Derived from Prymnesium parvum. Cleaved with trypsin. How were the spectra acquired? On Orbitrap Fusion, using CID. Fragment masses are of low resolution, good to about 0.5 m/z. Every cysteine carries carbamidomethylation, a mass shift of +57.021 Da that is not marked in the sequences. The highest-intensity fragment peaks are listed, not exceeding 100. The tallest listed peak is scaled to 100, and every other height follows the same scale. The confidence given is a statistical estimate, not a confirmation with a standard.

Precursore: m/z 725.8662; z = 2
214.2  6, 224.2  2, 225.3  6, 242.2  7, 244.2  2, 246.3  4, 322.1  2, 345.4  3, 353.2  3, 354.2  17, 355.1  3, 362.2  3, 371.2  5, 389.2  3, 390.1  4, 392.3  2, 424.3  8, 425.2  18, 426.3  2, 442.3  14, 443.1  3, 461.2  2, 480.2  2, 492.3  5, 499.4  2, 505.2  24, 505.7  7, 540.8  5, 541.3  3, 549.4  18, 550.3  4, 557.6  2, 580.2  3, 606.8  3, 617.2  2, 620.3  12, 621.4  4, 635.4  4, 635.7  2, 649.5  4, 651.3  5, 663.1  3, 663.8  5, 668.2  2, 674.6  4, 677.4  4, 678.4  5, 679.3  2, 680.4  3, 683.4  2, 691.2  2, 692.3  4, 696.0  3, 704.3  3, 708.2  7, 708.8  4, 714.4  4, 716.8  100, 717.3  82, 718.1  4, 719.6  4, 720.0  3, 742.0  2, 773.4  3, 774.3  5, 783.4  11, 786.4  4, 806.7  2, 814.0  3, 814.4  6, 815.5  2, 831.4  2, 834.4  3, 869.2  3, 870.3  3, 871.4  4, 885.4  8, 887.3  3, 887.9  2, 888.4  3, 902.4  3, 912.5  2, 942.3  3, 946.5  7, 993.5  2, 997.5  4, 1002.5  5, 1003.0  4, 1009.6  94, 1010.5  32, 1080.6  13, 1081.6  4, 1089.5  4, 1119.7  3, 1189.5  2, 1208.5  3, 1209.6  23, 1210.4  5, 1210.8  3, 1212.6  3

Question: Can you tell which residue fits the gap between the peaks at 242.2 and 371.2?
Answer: The step is 129.0; glutamate (E) has residue mass 129.0 and matches it.

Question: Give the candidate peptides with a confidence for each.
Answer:
1. QIEAPEYAGFVAR	near certain

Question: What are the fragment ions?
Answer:
precursor-H2O++ 716.8
y9 1009.6
y9 M+1 1010.5
y9++ 505.2
y11 1209.6
y5 549.4
b4-NH3 425.2
b3-NH3 354.2
b4 442.3
y10 1080.6
y6 620.3
y7 783.4
b4-H2O 424.3
b8-NH3 885.4
b2 242.2
b7-NH3 814.4
a2 214.2
b6-NH3 651.3
y4 492.3
y11 M+1 1210.4
b3 371.2
y2 246.3
b10-NH3 1089.5
y5 M+1 550.3
y6 M+1 621.4
y10 M+1 1081.6
b3-H2O 353.2
y3 345.4
b4 M+1 443.1
b8 902.4
b3-NH3 M+1 355.1
b7 831.4
b7-NH3 M+1 815.5
y8 912.5
b2-H2O 224.2
b4-NH3 M+1 426.3

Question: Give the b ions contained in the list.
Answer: b2, b3, b4, b7 and b8.

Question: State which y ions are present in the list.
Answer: y2, y3, y4, y5, y6, y7, y8, y9, y10 and y11.